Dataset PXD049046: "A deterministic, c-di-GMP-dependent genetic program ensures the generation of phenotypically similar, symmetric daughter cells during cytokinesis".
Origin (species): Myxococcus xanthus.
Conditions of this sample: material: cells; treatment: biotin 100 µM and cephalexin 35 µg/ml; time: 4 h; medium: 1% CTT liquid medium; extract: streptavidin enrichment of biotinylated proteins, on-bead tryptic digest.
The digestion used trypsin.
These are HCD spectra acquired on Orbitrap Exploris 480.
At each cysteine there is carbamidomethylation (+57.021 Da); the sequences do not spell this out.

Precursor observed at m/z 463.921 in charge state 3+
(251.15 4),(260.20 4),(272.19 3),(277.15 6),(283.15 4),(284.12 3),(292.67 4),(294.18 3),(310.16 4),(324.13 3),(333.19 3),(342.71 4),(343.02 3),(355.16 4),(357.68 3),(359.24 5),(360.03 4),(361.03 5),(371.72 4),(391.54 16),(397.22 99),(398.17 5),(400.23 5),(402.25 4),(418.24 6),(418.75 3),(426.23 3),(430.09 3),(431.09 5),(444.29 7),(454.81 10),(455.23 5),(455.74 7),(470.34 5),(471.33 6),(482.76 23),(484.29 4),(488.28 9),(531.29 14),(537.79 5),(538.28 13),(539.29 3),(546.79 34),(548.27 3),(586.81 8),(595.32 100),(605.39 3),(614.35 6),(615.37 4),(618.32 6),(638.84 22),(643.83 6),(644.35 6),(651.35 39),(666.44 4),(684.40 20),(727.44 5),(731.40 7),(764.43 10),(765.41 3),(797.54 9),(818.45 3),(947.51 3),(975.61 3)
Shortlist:
* LSPQEYEVLRR, 99%
Theoretical neutral mass: 1388.7412 Da
Cleavages seen: 6 of 10
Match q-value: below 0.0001
Measured neutral mass: 1388.741 Da
Peak annotations: y4^2 at 272.19 | y6^2 at 418.24 | y7^2 at 482.76 | y8^2 at 546.79 | y9^2 at 595.32 | y9^3 at 397.22 | y10^2 at 638.84 | y10^3 at 426.23 | y6-NH3 at 818.45 | y8-NH3^2 at 538.28 | y9-NH3^2 at 586.81 | int PQE at 355.16